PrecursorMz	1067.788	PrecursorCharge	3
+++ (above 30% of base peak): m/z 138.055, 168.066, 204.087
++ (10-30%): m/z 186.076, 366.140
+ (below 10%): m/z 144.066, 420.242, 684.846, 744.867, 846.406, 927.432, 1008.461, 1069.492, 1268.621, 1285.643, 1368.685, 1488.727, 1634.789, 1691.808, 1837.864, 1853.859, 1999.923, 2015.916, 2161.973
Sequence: no reliable match

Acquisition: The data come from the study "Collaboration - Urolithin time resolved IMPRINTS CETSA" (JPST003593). Sample: Homo sapiens. Experimental condition: strain: HEK293; material: cells; fraction: 18. Digestion: trypsin. Instrument = Q Exactive; fragmentation = HCD.